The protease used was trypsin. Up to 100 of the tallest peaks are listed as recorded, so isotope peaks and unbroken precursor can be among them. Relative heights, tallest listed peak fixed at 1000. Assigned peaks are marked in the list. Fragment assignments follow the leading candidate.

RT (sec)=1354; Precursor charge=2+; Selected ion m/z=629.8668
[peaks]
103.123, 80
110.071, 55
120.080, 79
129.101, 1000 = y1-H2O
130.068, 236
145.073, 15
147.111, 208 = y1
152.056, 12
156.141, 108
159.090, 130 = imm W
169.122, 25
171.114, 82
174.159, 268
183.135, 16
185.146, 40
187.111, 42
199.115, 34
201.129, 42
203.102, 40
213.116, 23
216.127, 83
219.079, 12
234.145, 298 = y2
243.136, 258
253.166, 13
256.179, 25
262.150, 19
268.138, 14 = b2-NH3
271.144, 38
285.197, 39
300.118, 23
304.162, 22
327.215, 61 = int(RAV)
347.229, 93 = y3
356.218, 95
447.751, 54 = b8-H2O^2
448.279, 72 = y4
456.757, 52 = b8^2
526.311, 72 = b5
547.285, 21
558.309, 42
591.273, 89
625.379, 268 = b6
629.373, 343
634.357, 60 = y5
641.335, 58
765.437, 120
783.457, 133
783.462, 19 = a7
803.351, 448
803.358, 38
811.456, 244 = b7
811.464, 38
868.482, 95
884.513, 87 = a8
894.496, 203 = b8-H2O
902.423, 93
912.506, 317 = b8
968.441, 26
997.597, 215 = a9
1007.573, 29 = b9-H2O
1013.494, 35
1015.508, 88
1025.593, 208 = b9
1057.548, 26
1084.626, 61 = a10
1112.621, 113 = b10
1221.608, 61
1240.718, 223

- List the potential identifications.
  QRAVAVWTLSK
Estimated probability: 98%
Competing matches: -